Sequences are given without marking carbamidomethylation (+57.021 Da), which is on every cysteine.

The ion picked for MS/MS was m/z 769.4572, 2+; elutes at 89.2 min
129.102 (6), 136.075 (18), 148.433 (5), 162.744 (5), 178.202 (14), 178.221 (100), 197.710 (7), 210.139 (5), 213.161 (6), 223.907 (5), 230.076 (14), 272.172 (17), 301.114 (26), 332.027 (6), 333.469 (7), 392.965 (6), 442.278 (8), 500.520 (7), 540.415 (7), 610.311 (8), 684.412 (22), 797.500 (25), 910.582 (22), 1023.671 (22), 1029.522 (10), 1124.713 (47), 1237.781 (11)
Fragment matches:
m/z 230.076: b2
m/z 272.172: y2
m/z 301.114: b3
m/z 442.278: y4
m/z 610.311: b6-H2O
m/z 684.412: y5
m/z 797.500: y6
m/z 910.582: y7
m/z 1023.671: y8
m/z 1124.713: y9
m/z 1237.781: y10
Assignment: DNALTLLIK(gg)AVPR (prob. 99%)
Chemical formula: C68H120N20O20
Monoisotopic mass: 1536.8988 Da
Mass error: +0.7 ppm
Cleavages seen: 9 of 12
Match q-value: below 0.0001
Organism: Homo sapiens
Order taken from the database: D1-N2, A10-V11, P12-R13

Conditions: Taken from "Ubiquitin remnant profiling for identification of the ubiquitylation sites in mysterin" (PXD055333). This sample is of Homo sapiens origin. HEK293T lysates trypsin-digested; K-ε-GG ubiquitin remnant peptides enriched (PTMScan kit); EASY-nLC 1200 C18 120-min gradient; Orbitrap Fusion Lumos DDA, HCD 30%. Conditions of this sample: strain: HEK293T; material: cells; genotype: mysterin RING finger mutant (H4014N) overexpression; extract: K-ε-GG ubiquitin remnant peptide enrichment. The protease here was trypsin. The instrument was Orbitrap Fusion Lumos, and the fragmentation method was HCD.